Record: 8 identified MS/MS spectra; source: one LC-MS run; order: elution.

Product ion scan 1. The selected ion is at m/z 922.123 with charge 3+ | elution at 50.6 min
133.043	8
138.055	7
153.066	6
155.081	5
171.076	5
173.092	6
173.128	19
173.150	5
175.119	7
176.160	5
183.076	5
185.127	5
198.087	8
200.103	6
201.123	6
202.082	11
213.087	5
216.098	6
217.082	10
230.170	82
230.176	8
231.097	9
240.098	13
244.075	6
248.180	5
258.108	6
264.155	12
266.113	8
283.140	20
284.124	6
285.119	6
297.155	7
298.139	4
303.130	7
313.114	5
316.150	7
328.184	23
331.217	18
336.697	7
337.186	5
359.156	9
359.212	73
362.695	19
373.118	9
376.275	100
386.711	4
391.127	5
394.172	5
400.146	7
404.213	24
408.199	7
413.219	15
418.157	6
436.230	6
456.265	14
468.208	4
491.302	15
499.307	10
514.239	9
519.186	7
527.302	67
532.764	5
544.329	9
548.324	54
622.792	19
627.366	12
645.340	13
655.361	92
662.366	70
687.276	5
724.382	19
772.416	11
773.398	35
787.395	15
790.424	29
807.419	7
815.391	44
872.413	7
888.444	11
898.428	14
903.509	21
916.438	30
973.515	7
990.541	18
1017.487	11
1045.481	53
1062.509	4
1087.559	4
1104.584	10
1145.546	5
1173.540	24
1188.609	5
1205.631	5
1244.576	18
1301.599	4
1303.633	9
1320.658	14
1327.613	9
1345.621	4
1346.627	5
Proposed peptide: [+229.1629]-EPAQC[+57.0215]TEQATVDTNSLQNGDK[+229.1629]
Estimated confidence: almost certain
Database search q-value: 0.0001 | Observed mass: 2763.347 Da | Stretches of unproven order: none
Peaks accounted for: 376.275 -> y1; 491.302 -> y2; 548.324 -> y3; 662.366 -> y4; 790.424 -> y5; 903.509 -> y6; 990.541 -> y7; 1104.584 -> y8; 1205.631 -> y9; 1320.658 -> y10; 359.212 -> b1; 456.265 -> b2; 527.302 -> b3; 655.361 -> b4; 815.391 -> b5; 916.438 -> b6; 1045.481 -> b7; 1173.540 -> b8; 1244.576 -> b9; 1345.621 -> b10; 645.340 -> y4-NH3; 772.416 -> y5-H2O; 773.398 -> y5-NH3; 386.711 -> y5-H2O 2+; 973.515 -> y7-NH3; 1087.559 -> y8-NH3; 1188.609 -> y9-NH3; 1303.633 -> y10-NH3; 898.428 -> b6-H2O; 1327.613 -> b10-H2O; 331.217 -> a1; 499.307 -> a3; 627.366 -> a4; 787.395 -> a5; 888.444 -> a6; 1017.487 -> a7; 1145.546 -> a8; 155.081 -> internal AT-H2O; 173.092 -> internal AT; 173.128 -> internal TV-CO; 198.087 -> internal TN-H2O; 200.103 -> internal AQ; 201.123 -> internal TV; 202.082 -> internal NS; 213.087 -> internal TE-H2O; 216.098 -> internal TN; 217.082 -> internal DT; 231.097 -> internal TE; 240.098 -> internal EQ-H2O; 258.108 -> internal EQ; 285.119 -> internal TNS-H2O; 297.155 -> internal PAQ; 298.139 -> internal TVD-H2O; 303.130 -> internal TNS; 316.150 -> internal TVD; 359.156 -> internal TEQ; 373.118 -> internal C[+57.0215]TE-H2O; 391.127 -> internal C[+57.0215]TE; 418.157 -> internal DTNS; 519.186 -> internal QC[+57.0215]TE; 687.276 -> internal PAQC[+57.0215]TE; 133.043 -> Imm-C(cam); 230.170 -> cleaved tag; 1346.627 -> b10 M+1

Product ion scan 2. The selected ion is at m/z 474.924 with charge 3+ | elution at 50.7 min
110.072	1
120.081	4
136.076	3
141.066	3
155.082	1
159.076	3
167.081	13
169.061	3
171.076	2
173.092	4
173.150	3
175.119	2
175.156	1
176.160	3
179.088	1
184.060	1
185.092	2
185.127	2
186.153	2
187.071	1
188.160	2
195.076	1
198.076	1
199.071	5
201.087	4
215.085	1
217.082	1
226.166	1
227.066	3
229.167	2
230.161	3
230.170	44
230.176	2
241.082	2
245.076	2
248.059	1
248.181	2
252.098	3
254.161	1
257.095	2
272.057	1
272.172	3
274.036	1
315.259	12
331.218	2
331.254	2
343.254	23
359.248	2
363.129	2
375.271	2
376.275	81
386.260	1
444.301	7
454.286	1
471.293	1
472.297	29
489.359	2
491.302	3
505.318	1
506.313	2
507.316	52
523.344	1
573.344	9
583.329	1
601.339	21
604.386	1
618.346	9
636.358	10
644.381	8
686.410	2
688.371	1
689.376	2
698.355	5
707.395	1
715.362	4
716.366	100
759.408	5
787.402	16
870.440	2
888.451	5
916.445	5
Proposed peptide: [+229.1629]-LEEDAEMK[+229.1629]
Estimated confidence: almost certain
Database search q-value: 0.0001 | Observed mass: 1421.750 Da | Stretches of unproven order: none
Peaks accounted for: 376.275 -> y1; 507.316 -> y2; 254.161 -> y2 2+; 636.358 -> y3; 707.395 -> y4; 343.254 -> b1; 472.297 -> b2; 601.339 -> b3; 716.366 -> b4; 787.402 -> b5; 916.445 -> b6; 359.248 -> y1-NH3; 618.346 -> y3-H2O; 454.286 -> b2-H2O; 583.329 -> b3-H2O; 698.355 -> b4-H2O; 315.259 -> a1; 444.301 -> a2; 573.344 -> a3; 688.371 -> a4; 759.408 -> a5; 888.451 -> a6; 159.076 -> internal DA-CO; 173.092 -> internal AE-CO; 187.071 -> internal DA; 201.087 -> internal AE; 217.082 -> internal ED-CO; 227.066 -> internal ED-H2O; 245.076 -> internal ED; 230.170 -> cleaved tag

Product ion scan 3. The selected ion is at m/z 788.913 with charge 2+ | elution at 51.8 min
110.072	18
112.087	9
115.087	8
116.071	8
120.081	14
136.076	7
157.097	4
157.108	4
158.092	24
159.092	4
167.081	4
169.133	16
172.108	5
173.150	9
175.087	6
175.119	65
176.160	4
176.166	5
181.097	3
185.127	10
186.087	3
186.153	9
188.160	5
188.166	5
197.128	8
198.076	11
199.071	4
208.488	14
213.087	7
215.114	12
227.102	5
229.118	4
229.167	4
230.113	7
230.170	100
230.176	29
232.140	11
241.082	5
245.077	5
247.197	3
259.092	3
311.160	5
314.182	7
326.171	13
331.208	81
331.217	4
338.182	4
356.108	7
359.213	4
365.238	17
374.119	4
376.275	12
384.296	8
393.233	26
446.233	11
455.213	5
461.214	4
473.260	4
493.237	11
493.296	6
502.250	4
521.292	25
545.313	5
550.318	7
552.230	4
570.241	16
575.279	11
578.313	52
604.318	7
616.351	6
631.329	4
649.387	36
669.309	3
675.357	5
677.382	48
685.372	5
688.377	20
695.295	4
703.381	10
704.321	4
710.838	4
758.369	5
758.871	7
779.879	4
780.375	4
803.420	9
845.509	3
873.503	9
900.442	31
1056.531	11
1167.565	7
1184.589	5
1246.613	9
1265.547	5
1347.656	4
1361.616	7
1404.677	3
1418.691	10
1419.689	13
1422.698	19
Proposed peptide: [+229.1629]-YQGVPVEEDVGR
Estimated confidence: almost certain
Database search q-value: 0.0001 | Observed mass: 1575.811 Da | Stretches of unproven order: P5-V6
Peaks accounted for: 175.119 -> y1; 232.140 -> y2; 331.208 -> y3; 446.233 -> y4; 575.279 -> y5; 704.321 -> y6; 900.442 -> y8; 1056.531 -> y10; 1184.589 -> y11; 393.233 -> b1; 521.292 -> b2; 578.313 -> b3; 677.382 -> b4; 873.503 -> b6; 1246.613 -> b9; 157.108 -> y1-H2O; 158.092 -> y1-NH3; 215.114 -> y2-NH3; 314.182 -> y3-NH3; 1167.565 -> y11-NH3; 365.238 -> a1; 493.296 -> a2; 550.318 -> a3; 649.387 -> a4; 845.509 -> a6; 157.097 -> internal GV; 169.133 -> internal VP-CO; 186.087 -> internal QG; 197.128 -> internal VP; 229.118 -> internal VE; 241.082 -> internal EE-H2O; 245.077 -> internal ED; 259.092 -> internal EE; 326.171 -> internal PVE; 356.108 -> internal EED-H2O; 374.119 -> internal EED; 455.213 -> internal PVEE; 570.241 -> internal PVEED; 669.309 -> internal PVEEDV; 112.087 -> Imm-R-NH3; 136.076 -> Imm-Y; 230.170 -> cleaved tag

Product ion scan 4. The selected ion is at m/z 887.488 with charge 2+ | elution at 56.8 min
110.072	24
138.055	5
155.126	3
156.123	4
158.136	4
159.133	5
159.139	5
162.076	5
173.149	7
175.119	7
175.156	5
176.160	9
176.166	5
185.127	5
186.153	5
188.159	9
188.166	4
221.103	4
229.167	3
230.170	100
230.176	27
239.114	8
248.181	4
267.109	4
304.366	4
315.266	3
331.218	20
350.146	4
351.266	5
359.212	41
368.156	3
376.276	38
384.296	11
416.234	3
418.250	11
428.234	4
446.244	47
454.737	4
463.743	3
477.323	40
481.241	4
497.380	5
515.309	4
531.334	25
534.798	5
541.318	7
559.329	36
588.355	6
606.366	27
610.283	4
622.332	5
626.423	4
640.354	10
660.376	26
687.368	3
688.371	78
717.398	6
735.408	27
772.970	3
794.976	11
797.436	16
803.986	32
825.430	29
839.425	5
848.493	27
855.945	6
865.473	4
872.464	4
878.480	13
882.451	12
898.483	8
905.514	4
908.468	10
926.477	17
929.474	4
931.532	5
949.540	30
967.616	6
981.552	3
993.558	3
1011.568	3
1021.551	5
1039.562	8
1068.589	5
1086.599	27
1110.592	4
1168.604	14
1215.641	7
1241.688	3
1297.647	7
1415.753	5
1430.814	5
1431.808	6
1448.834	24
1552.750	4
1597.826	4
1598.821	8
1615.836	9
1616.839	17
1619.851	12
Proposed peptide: [+229.1629]-ESLEHTLEETK[+229.1629]
Estimated confidence: almost certain
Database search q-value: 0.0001 | Observed mass: 1772.961 Da | Stretches of unproven order: none
Peaks accounted for: 376.276 -> y1; 477.323 -> y2; 606.366 -> y3; 735.408 -> y4; 848.493 -> y5; 949.540 -> y6; 1086.599 -> y7; 1215.641 -> y8; 1415.753 -> y10; 359.212 -> b1; 446.244 -> b2; 559.329 -> b3; 688.371 -> b4; 825.430 -> b5; 926.477 -> b6; 463.743 -> b6 2+; 1039.562 -> b7; 1168.604 -> b8; 1297.647 -> b9; 588.355 -> y3-H2O; 717.398 -> y4-H2O; 416.234 -> y5-NH3 2+; 931.532 -> y6-H2O; 1068.589 -> y7-H2O; 534.798 -> y7-H2O 2+; 428.234 -> b2-H2O; 541.318 -> b3-H2O; 908.468 -> b6-H2O; 454.737 -> b6-H2O 2+; 1021.551 -> b7-H2O; 331.218 -> a1; 418.250 -> a2; 531.334 -> a3; 660.376 -> a4; 797.436 -> a5; 898.483 -> a6; 1011.568 -> a7; 878.480 -> parent-H2O 2+; 221.103 -> internal HT-H2O; 239.114 -> internal HT; 267.109 -> internal EH; 350.146 -> internal EHT-H2O; 368.156 -> internal EHT; 481.241 -> internal LEHT; 110.072 -> Imm-H; 230.170 -> cleaved tag

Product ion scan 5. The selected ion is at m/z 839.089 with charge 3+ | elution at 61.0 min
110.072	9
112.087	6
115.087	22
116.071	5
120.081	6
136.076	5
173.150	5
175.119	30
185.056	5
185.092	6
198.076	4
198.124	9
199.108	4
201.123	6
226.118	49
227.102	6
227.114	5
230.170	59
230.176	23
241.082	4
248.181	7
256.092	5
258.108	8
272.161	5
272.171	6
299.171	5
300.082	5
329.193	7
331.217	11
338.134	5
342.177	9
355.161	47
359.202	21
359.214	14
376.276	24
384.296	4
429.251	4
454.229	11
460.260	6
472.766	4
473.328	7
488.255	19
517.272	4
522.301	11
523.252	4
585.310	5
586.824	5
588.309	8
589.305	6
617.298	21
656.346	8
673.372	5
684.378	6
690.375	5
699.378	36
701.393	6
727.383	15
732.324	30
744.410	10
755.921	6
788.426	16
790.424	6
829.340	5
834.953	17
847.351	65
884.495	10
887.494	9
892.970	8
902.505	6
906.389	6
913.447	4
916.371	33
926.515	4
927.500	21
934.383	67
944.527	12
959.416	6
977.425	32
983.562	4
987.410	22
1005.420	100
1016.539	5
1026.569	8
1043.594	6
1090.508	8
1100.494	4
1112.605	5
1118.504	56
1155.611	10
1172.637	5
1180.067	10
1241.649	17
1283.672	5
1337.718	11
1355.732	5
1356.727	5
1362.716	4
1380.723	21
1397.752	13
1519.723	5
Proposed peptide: [+229.1629]-EEEDDSALPQEVSIAASRPSR
Estimated confidence: almost certain
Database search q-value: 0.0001 | Observed mass: 2514.245 Da | Stretches of unproven order: P9-Q10, A16-R18, P19-S20
Peaks accounted for: 175.119 -> y1; 359.202 -> y3; 673.372 -> y6; 744.410 -> y7; 429.251 -> y8 2+; 944.527 -> y9; 472.766 -> y9 2+; 1043.594 -> y10; 522.301 -> y10 2+; 1172.637 -> y11; 586.824 -> y11 2+; 1397.752 -> y13; 699.378 -> y13 2+; 755.921 -> y14 2+; 834.953 -> y16 2+; 359.214 -> b1; 488.255 -> b2; 617.298 -> b3; 732.324 -> b4; 847.351 -> b5; 934.383 -> b6; 1005.420 -> b7; 1118.504 -> b8; 342.177 -> y3-NH3; 585.310 -> y5-NH3; 656.346 -> y6-NH3; 727.383 -> y7-NH3; 926.515 -> y9-H2O; 927.500 -> y9-NH3; 1026.569 -> y10-NH3; 1155.611 -> y11-NH3; 1283.672 -> y12-NH3; 1380.723 -> y13-NH3; 690.375 -> y13-H2O 2+; 829.340 -> b5-H2O; 916.371 -> b6-H2O; 987.410 -> b7-H2O; 1100.494 -> b8-H2O; 331.217 -> a1; 460.260 -> a2; 589.305 -> a3; 906.389 -> a6; 977.425 -> a7; 1090.508 -> a8; 185.092 -> internal PS; 198.124 -> internal PQ-CO; 201.123 -> internal SI; 226.118 -> internal PQ; 258.108 -> internal QE; 272.161 -> internal SAL; 355.161 -> internal PQE; 454.229 -> internal PQEV; 112.087 -> Imm-R-NH3; 230.170 -> cleaved tag

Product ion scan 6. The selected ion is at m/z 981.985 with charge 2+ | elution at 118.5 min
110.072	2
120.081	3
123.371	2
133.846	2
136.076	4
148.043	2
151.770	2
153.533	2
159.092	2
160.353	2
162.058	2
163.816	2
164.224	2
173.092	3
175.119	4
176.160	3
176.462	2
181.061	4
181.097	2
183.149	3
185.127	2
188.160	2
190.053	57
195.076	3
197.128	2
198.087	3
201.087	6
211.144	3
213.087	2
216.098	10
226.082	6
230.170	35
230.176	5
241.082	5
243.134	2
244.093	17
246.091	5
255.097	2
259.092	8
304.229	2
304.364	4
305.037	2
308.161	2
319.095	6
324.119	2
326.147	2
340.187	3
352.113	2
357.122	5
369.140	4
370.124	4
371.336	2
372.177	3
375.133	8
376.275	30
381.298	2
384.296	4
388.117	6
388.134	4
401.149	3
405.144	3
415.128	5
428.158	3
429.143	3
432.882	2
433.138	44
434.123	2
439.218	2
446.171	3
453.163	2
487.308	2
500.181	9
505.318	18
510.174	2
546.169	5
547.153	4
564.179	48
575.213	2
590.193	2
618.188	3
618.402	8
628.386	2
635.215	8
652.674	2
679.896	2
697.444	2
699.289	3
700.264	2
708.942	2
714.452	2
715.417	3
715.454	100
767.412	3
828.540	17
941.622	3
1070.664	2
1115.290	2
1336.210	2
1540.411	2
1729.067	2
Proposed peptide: [+42.0106]-M[+15.9949]ENMAEEELLPLEK[+229.1629]
Estimated confidence: almost certain
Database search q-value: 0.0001 | Observed mass: 1961.955 Da | Stretches of unproven order: none
Peaks accounted for: 376.275 -> y1; 505.318 -> y2; 618.402 -> y3; 715.454 -> y4; 828.540 -> y5; 941.622 -> y6; 1070.664 -> y7; 190.053 -> b1; 319.095 -> b2; 433.138 -> b3; 564.179 -> b4; 635.215 -> b5; 487.308 -> y2-H2O; 697.444 -> y4-H2O; 255.097 -> b2-CH4SO; 369.140 -> b3-CH4SO; 415.128 -> b3-H2O; 500.181 -> b4-CH4SO; 546.169 -> b4-H2O; 547.153 -> b4-NH3; 618.188 -> b5-NH3; 700.264 -> b6-CH4SO; 162.058 -> a1; 405.144 -> a3; 173.092 -> internal AE-CO; 183.149 -> internal LP-CO; 201.087 -> internal AE; 211.144 -> internal LP; 216.098 -> internal EN-CO; 226.082 -> internal EN-H2O; 241.082 -> internal EE-H2O; 243.134 -> internal EL; 244.093 -> internal EN; 246.091 -> internal NM; 259.092 -> internal EE; 340.187 -> internal PLE; 357.122 -> internal ENM-H2O; 370.124 -> internal EEE-H2O; 372.177 -> internal EEL; 375.133 -> internal ENM; 388.134 -> internal EEE; 446.171 -> internal ENMA; 230.170 -> cleaved tag

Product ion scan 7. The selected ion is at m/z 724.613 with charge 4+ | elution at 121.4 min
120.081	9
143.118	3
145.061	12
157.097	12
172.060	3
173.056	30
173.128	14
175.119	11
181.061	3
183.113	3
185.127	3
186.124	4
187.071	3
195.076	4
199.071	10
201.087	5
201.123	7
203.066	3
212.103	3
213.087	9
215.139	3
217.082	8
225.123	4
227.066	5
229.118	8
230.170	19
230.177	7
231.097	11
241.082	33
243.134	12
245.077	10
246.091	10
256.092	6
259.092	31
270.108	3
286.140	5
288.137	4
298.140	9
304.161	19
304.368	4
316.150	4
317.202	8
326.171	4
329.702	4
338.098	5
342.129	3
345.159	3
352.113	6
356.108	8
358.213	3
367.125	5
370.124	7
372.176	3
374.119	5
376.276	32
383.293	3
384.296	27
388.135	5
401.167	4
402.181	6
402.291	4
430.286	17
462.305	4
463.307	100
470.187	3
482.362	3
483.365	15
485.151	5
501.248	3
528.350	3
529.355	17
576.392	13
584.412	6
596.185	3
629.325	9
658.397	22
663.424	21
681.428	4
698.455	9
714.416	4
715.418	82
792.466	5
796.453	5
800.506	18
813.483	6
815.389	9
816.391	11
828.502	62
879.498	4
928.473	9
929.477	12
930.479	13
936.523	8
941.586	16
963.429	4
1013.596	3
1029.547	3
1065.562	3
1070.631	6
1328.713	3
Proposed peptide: [+229.1629]-SIVEGIIEEEEEDEEGSESISK[+229.1629]
Estimated confidence: almost certain
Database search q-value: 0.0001 | Observed mass: 2894.423 Da | Stretches of unproven order: E11-E14
Peaks accounted for: 376.276 -> y1; 463.307 -> y2; 576.392 -> y3; 663.424 -> y4; 792.466 -> y5; 879.498 -> y6; 936.523 -> y7; 1065.562 -> y8; 317.202 -> b1; 430.286 -> b2; 529.355 -> b3; 658.397 -> b4; 715.418 -> b5; 828.502 -> b6; 941.586 -> b7; 1070.631 -> b8; 1328.713 -> b10; 402.291 -> a2; 800.506 -> a6; 145.061 -> internal GS; 173.128 -> internal SI-CO; 183.113 -> internal SI-H2O; 187.071 -> internal EG; 199.071 -> internal SE-H2O; 201.123 -> internal SI; 215.139 -> internal IE-CO; 217.082 -> internal SE; 225.123 -> internal IE-H2O; 227.066 -> internal ED-H2O; 229.118 -> internal VE; 231.097 -> internal EE-CO; 241.082 -> internal EE-H2O; 243.134 -> internal IE; 245.077 -> internal ED; 259.092 -> internal EE; 286.140 -> internal VEG; 356.108 -> internal EED-H2O; 370.124 -> internal EEE-H2O; 372.176 -> internal IEE; 374.119 -> internal EED; 388.135 -> internal EEE; 230.170 -> cleaved tag

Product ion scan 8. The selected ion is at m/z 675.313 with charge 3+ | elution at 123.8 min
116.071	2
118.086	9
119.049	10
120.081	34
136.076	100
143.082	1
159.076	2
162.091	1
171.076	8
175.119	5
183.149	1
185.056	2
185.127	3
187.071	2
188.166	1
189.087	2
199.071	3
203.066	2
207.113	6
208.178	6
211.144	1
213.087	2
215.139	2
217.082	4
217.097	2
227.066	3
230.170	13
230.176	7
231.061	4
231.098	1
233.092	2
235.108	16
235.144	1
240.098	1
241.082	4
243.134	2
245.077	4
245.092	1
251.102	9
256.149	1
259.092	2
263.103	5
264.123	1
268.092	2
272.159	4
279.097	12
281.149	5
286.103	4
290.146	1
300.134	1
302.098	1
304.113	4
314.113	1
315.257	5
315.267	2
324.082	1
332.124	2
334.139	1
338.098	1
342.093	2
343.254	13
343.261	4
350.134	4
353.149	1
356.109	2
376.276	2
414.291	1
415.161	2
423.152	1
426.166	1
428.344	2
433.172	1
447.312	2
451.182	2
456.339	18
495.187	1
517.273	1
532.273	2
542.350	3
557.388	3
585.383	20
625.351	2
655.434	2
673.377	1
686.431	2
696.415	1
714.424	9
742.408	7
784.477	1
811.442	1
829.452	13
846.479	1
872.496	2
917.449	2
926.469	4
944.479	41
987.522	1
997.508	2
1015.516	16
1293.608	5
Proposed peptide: [+229.1629]-IIEEDDAYDFSTDYV
Estimated confidence: almost certain
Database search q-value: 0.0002 | Observed mass: 2022.917 Da | Stretches of unproven order: Y8-D9, F10-D13
Peaks accounted for: 118.086 -> y1; 281.149 -> y2; 343.254 -> b1; 456.339 -> b2; 585.383 -> b3; 714.424 -> b4; 829.452 -> b5; 944.479 -> b6; 1015.516 -> b7; 1293.608 -> b9; 696.415 -> b4-H2O; 811.442 -> b5-H2O; 926.469 -> b6-H2O; 997.508 -> b7-H2O; 315.257 -> a1; 428.344 -> a2; 557.388 -> a3; 686.431 -> a4; 987.522 -> a7; 159.076 -> internal DA-CO; 171.076 -> internal ST-H2O; 187.071 -> internal DA; 189.087 -> internal ST; 199.071 -> internal TD-H2O; 203.066 -> internal DD-CO; 207.113 -> internal AY-CO; 215.139 -> internal IE-CO; 217.082 -> internal TD; 227.066 -> internal ED-H2O; 231.061 -> internal DD; 231.098 -> internal EE-CO; 235.108 -> internal AY; 241.082 -> internal EE-H2O; 243.134 -> internal IE; 245.077 -> internal ED; 251.102 -> internal YD-CO; 259.092 -> internal EE; 263.103 -> internal DF; 279.097 -> internal YD; 286.103 -> internal STD-H2O; 302.098 -> internal DDA; 304.113 -> internal STD; 350.134 -> internal DAY; 426.166 -> internal YDF; 451.182 -> internal DFST; 120.081 -> Imm-F; 136.076 -> Imm-Y; 230.170 -> cleaved tag
Probably mixed in: [+229.1629]-IAQLEEELEEEQGNTELINDR, 4+, precursor 676.09. Ions: 175.119 -> y1; 290.146 -> y2; 414.291 -> b2; 517.273 -> y4; 542.350 -> b3; 655.434 -> b4; 784.477 -> b5

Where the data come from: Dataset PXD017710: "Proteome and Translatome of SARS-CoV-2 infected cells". Organism: Homo sapiens. Experimental condition: run type: fraction series; material: cells; fraction: 1. Enzyme: trypsin. Mass spectrometer: Q Exactive HF. Fragmentation method: HCD.